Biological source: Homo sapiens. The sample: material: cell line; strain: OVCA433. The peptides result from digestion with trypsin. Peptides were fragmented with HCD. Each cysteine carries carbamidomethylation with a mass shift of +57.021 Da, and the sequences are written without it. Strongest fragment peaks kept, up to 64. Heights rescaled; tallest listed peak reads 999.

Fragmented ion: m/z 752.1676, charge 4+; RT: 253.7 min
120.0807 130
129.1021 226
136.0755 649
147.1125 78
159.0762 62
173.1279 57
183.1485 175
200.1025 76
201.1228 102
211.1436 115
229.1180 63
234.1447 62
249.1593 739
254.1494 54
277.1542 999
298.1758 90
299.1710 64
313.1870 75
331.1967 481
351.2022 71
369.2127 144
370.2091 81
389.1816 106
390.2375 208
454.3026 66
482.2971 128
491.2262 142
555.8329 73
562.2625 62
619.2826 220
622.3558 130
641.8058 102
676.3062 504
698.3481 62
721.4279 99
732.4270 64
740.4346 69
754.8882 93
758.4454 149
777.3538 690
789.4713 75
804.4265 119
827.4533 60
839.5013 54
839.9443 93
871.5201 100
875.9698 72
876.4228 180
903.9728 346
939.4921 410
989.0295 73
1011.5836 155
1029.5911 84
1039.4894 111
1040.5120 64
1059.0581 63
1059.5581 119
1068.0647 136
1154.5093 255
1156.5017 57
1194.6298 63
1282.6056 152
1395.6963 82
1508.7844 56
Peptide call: YLLPLSALGTVAGAAVLLKDYVTGGACPSK (confident, 99%)
Mods: only the fixed ones; Elemental formula: C137H225N33O40S; Precursor mass error: +3.5 ppm; Bond coverage: 23 of 29; Source protein: Retinol dehydrogenase 13 (RDH13, Q8NBN7); Residues: 4-33; Order not shown by the fragments: Y1-L2, P4-A7, G9-T10, G13-A14
Annotation:
mz,ion
129.1021,y1-H2O
136.0755,Imm-Y
147.1125,y1
159.0762,SA internal
173.1279,LS-CO internal
183.1485,LP-CO internal
200.1025,AGA internal
201.1228,LS internal
211.1436,LP internal
234.1447,y2
249.1593,a2
277.1542,b2
298.1758,PLS internal
299.1710,VAGA internal
313.1870,y3-H2O
331.1967,y3
369.2127,PLSA internal
389.1816,y8++
390.2375,b3
482.2971,PLSAL internal
491.2262,y4
562.2625,y5
619.2826,y6
641.8058,y12++
676.3062,y7
698.3481,y13++
740.4346,b7-H2O
754.8882,y14++
758.4454,b7
777.3538,y8
804.4265,y15++
839.9443,y16++
871.5201,b8
876.4228,y9
903.9728,y18++
939.4921,y19++
989.0295,y20++
1011.5836,b10-H2O
1029.5911,b10
1039.4894,y10
1059.0581,y22-H2O++
1059.5581,y22-NH3++
1068.0647,y22++
1154.5093,y11
1194.6298,y25-H2O++
1282.6056,y12
1395.6963,y13
1508.7844,y14